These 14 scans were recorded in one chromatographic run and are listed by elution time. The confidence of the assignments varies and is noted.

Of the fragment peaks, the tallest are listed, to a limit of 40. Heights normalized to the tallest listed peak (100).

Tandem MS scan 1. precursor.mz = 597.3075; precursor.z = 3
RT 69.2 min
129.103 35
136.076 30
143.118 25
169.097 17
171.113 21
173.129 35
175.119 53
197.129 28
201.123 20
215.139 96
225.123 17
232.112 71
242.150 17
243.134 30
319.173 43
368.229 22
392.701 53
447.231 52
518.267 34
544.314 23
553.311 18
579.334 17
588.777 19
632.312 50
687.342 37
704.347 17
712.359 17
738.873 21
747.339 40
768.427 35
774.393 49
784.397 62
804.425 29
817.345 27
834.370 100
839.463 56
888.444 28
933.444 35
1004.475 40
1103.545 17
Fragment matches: y8 at 834.370, a2 at 215.139, b8-H2O at 839.463, y1 at 175.119, y4 at 447.231, y6 at 632.312, y15++ at 774.393, y3 at 319.173, y7 at 747.339, y10 at 1004.475, b7-H2O at 768.427, y9 at 933.444, y5 at 518.267, b2 at 243.134, y8-NH3 at 817.345, int. VA-CO at 143.118, int. VA at 171.113, y14++ at 738.873, b2-H2O at 225.123, y11 at 1103.545
First choice: ELASTK[Carbamidomethyl]VAVSDNAQGSR, likely

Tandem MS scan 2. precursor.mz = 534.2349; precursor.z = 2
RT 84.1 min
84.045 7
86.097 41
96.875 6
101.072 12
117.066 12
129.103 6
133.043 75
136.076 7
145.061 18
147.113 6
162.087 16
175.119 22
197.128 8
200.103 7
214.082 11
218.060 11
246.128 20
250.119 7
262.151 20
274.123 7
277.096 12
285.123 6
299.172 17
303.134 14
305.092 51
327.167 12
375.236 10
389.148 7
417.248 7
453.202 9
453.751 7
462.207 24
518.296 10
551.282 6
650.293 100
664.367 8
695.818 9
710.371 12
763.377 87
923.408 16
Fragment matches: y5 at 650.293, y6 at 763.377, imm. C(cam) at 133.043, b3 at 305.092, imm. L/I at 86.097, y7++ at 462.207, y1 at 175.119, int. C[Carbamidomethyl]L-CO at 246.128, y2 at 262.151, b2 at 145.061, y7 at 923.408, a2 at 117.066, a3 at 277.096, int. GC[Carbamidomethyl] at 218.060, y3 at 375.236, y7-H2O++ at 453.202, int. C[Carbamidomethyl]L at 274.123, int. C[Carbamidomethyl]LD at 389.148
First choice: SGC[Carbamidomethyl]LDC[Carbamidomethyl]LSR, near certain
Modifications: carbamidomethylation on C3 and carbamidomethylation on C6 | Calculated monoisotopic mass: 1066.4536 Da | Matched intensity: 73% | Cleavage: one end was not made by the enzyme

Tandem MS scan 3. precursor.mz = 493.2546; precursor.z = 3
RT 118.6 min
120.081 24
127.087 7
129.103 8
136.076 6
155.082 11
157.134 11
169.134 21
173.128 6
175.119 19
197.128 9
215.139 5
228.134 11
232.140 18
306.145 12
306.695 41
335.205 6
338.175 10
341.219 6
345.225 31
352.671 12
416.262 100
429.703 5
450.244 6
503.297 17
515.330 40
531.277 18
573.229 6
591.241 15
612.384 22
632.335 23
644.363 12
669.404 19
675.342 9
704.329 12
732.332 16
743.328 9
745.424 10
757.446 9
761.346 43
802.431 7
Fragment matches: y3 at 416.262, imm. F at 120.081, y5 at 632.335, y1 at 175.119, y4 at 503.297, b6 at 732.332, y6 at 745.424
First choice: SDREPFLESQLR as its M+1 isotope, very likely
Modifications: none | Calculated monoisotopic mass: 1475.7369 Da | Matched intensity: 31%

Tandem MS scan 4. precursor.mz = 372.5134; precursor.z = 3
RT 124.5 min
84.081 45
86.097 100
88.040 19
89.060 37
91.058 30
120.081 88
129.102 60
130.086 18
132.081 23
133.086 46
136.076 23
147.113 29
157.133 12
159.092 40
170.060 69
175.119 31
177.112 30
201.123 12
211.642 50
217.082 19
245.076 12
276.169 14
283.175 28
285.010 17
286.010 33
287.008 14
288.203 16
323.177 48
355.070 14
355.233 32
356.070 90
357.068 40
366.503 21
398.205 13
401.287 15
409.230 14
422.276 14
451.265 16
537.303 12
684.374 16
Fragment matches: imm. F at 120.081, y1-H2O at 129.102, y3++ at 211.642, imm. K-NH3 at 84.081, imm. W at 159.092, y1 at 147.113, precursor-NH3+++ at 366.503, imm. D at 88.040, y1-NH3 at 130.086, y5 at 684.374, y3 at 422.276, y6-H2O++ at 398.205, y4 at 537.303
First choice: WDEFDFKK as its M+1 isotope, near certain
Modifications: none | Calculated monoisotopic mass: 1113.5131 Da | Matched intensity: 34%

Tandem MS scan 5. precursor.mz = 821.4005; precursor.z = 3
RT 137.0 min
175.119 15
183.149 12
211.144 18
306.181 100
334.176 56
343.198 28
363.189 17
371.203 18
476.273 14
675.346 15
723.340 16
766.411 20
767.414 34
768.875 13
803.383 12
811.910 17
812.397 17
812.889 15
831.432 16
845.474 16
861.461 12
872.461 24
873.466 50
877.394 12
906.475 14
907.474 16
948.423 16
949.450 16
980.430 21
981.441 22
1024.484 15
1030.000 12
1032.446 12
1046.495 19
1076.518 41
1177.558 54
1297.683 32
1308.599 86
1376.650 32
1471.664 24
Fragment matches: y9 at 1076.518, y19++ at 1046.495, b3 at 371.203, y8 at 948.423, b9 at 1032.446, b19++ at 1030.000
First choice: VRN[Deamidated]GC[Carbamidomethyl]EIDSIGAIKDNLSDEQK, likely

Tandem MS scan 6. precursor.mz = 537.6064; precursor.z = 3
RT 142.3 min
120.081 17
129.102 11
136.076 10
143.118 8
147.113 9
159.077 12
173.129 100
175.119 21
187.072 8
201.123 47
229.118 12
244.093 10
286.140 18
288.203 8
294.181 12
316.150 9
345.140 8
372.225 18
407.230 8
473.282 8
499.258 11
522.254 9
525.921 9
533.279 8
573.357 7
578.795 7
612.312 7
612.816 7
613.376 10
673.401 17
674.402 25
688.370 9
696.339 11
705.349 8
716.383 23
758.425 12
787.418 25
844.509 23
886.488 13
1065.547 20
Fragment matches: y13+++ at 499.258, y1-H2O at 129.102, y9++ at 522.254, y1 at 147.113, y7++ at 407.230, y10++ at 578.795
First choice: NPELLDDLHSESLK as its M+1 isotope, toss-up; else N[Deamidated]PELLDDLHSESLK, long shot
Either deamidation, or the instrument picked a heavier isotope.

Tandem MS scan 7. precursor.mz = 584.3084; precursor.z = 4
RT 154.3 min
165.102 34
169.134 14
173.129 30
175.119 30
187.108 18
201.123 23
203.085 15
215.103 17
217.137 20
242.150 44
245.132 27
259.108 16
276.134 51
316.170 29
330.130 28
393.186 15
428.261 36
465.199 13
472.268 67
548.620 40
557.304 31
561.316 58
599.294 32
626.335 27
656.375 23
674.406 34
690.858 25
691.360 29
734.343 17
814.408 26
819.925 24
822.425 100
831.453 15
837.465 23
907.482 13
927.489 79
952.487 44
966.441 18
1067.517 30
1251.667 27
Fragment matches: y16++ at 822.425, b2 at 276.134, y16+++ at 548.620, y1 at 175.119, int. LMA at 316.170, y12++ at 626.335, y12 at 1251.667, b2-NH3 at 259.108, int. PTGH at 393.186, y8 at 831.453, y18++ at 907.482
First choice: FQLMAVPTGHPSVHAGQMVGLR as its M+1 isotope, very likely
Modifications: none | Calculated monoisotopic mass: 2332.1933 Da | Matched intensity: 29%

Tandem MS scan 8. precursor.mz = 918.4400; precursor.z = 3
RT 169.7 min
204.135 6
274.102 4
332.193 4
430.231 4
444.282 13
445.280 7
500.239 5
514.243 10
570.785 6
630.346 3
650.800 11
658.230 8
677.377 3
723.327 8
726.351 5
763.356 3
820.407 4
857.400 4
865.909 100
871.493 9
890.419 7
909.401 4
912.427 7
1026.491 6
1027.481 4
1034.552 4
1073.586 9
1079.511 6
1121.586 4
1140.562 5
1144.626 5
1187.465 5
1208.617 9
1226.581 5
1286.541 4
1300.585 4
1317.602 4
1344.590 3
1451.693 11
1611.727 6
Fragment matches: b10++ at 650.800, y12 at 1451.693, b8++ at 514.243, b7 at 890.419, y9 at 1079.511, y13 at 1611.727, b9++ at 570.785, y10 at 1226.581, y12++ at 726.351, b9 at 1140.562, b8 at 1027.481, b10 at 1300.585, y5 at 677.377, b12++ at 763.356
First choice: RMPDYINHIC[Carbamidomethyl]PQFGETDINFQR as its M+2 isotope, very likely
Modifications: carbamidomethylation on C10 | Calculated monoisotopic mass: 2750.2693 Da | Matched intensity: 26%

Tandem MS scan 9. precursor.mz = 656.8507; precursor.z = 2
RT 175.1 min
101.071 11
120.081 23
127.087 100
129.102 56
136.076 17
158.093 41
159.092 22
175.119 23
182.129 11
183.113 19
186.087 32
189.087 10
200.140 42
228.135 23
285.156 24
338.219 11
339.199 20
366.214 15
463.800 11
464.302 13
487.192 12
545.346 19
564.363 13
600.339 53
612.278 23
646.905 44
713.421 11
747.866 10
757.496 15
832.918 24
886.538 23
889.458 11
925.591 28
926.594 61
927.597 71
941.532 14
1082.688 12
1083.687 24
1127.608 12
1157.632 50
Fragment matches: y1-H2O at 129.102, y5 at 600.339, a2 at 158.093, b2 at 186.087, imm. W at 159.092, y8 at 941.532, b4 at 487.192, y9 at 1127.608, y6 at 713.421, imm. Q at 101.071
First choice: [Carbamidomethyl]-GAWDLIPQVEK, toss-up

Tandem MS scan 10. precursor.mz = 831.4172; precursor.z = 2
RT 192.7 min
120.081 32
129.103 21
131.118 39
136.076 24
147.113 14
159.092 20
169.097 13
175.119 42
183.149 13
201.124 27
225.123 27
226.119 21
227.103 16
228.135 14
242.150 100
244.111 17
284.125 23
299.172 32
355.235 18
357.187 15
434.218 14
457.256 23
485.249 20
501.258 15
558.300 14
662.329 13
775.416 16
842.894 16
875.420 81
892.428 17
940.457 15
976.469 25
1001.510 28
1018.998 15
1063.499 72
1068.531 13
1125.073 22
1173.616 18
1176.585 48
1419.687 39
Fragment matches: b2 at 242.150, y7 at 875.420, y9 at 1063.499, y10 at 1176.585, y1 at 175.119, y12 at 1419.687, b3 at 299.172, b2-NH3 at 225.123, int. LS at 201.124, y8 at 976.469, a4 at 457.256, b4 at 485.249, imm. W at 159.092, int. GW at 244.111, int. PA at 169.097
First choice: LQGWLSTPAWMQSR as its M+1 isotope, near certain
Modifications: none | Calculated monoisotopic mass: 1659.8191 Da | Matched intensity: 56%

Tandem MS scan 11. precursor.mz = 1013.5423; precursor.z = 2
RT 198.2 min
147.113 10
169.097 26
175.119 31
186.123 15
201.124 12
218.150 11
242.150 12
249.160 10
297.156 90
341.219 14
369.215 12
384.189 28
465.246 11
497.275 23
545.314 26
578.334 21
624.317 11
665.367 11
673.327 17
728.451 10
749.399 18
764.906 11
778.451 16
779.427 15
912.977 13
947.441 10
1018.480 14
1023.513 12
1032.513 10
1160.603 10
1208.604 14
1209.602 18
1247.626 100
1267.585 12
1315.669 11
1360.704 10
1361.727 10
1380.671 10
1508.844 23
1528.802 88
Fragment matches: y11 at 1247.626, int. PAQ at 297.156, y14 at 1528.802, int. SPAQ at 384.189, int. PA at 169.097, y5 at 545.314, b5 at 497.275, int. PAQPAL at 578.334, b8 at 778.451, a4 at 341.219, y17++ at 912.977, b4 at 369.215, b2 at 201.124, y11++ at 624.317, b13-H2O at 1315.669, y2 at 218.150, y14++ at 764.906, int. PAQPA at 465.246, b7 at 665.367, y12 at 1360.704, y1 at 147.113
First choice: ISPAQPALPQGWSFPVMAK as its M+1 isotope, near certain
Modifications: none | Calculated monoisotopic mass: 2024.0554 Da | Matched intensity: 67%

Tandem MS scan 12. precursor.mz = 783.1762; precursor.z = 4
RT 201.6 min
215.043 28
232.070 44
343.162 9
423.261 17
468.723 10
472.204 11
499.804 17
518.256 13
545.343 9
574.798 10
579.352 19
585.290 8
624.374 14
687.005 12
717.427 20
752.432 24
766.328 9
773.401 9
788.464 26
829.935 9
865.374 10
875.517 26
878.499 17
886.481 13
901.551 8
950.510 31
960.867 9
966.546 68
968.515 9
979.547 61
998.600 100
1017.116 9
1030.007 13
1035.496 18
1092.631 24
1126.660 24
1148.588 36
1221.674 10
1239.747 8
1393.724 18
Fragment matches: y10 at 998.600, y29+++ at 966.546, y8 at 788.464, y17++ at 875.517, y11 at 1126.660, y7 at 717.427, y10++ at 499.804, int. PGKDLL at 624.374, y5 at 545.343, y20++ at 1017.116, y12 at 1239.747, y9 at 901.551
First choice: AC[Carbamidomethyl]PSC[Carbamidomethyl]GGLGHVAVLPGKDLLQPLATATGLVR as its M+1 isotope, very likely
Modifications: carbamidomethylation on C2 and carbamidomethylation on C5 | Calculated monoisotopic mass: 3127.6634 Da | Matched intensity: 40%

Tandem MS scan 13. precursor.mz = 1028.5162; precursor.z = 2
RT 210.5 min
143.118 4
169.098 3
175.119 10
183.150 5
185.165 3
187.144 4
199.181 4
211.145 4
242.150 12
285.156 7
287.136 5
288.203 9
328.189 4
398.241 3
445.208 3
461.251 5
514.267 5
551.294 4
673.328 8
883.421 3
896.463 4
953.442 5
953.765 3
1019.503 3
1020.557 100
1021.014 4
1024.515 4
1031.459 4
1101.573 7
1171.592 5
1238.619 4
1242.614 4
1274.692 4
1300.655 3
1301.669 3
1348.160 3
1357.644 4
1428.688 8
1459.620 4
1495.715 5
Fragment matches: y1 at 175.119, y2 at 288.203, y13 at 1428.688, b4 at 514.267, y10 at 1171.592, y11 at 1242.614, y9 at 1024.515, b3 at 328.189, y8 at 896.463, y12 at 1357.644, a2 at 185.165, precursor-NH3++ at 1019.503
First choice: IVDWIADAFQAEHGVDLR as its M+1 isotope, near certain
Modifications: none | Calculated monoisotopic mass: 2054.0221 Da | Matched intensity: 22%

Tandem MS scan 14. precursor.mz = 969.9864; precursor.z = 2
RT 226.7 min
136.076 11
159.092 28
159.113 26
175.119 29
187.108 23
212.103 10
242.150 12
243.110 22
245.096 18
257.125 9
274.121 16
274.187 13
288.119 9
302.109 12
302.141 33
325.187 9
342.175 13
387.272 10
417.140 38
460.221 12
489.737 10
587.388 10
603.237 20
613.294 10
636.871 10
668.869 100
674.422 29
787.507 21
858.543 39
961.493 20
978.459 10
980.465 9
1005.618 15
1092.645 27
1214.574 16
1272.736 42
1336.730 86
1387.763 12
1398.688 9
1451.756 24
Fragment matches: y12++ at 668.869, y12 at 1336.730, y12-CH4SO at 1272.736, y8 at 858.543, int. DWD at 417.140, y1 at 175.119, y6 at 674.422, imm. W at 159.092, y10 at 1092.645, a2 at 159.113, y13 at 1451.756, b2 at 187.108, y7 at 787.507, b5 at 603.237, int. PM[Oxidation] at 245.096, y9 at 1005.618, y2 at 274.187, y13-CH4SO at 1387.763, y5 at 587.388, y12-CH4SO++ at 636.871, y3 at 387.272
First choice: SVDWDPM[Oxidation]SFALSSLIVR, very likely
Modifications: oxidation on M7 | Calculated monoisotopic mass: 1937.9557 Da | Matched intensity: 71% | Cleavage: one end was not made by the enzyme

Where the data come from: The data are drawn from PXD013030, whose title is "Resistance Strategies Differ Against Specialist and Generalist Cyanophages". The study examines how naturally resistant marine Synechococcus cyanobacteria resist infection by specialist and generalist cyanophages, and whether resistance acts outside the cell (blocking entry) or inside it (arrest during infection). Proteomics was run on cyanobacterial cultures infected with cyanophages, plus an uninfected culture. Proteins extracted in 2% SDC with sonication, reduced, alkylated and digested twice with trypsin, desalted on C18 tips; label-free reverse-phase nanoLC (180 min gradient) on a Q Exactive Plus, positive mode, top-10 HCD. Sample details: organism: Synechococcus; treatment: cyanophage infection. Protein cleavage by trypsin. Fragmentation mode: HCD.